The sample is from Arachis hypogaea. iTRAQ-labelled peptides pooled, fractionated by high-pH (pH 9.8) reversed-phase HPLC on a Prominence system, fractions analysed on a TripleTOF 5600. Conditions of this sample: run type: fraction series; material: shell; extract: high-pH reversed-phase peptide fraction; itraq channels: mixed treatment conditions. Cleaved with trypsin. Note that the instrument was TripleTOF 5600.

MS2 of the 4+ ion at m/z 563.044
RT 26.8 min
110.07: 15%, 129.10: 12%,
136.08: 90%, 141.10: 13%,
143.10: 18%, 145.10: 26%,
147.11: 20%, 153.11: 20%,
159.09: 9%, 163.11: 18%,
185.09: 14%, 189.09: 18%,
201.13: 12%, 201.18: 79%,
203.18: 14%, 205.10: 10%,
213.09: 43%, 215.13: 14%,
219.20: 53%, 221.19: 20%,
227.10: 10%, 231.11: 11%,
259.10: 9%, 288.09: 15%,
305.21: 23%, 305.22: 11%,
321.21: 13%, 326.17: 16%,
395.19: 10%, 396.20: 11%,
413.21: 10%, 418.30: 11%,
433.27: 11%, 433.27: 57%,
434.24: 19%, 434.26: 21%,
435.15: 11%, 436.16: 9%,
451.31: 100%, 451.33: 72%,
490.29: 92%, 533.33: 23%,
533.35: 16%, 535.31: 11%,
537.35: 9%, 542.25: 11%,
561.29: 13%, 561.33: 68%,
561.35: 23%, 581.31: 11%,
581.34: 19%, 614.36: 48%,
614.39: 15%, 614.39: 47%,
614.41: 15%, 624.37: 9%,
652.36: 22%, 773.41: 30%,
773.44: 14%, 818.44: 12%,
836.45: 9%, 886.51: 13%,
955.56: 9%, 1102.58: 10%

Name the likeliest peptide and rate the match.
[+304.2054]-QGAPDLSEFGDDVYK[+304.2054] (very high, 99%)

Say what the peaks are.
451.31 y1, 490.29 b2, 136.08 immonium Y, 561.33 b3, 433.27 b1, 773.41 b5, 533.33 a3, 326.17 internal PDL, 614.39 y2, 288.09 internal GDD, 886.51 b6, 1102.58 b8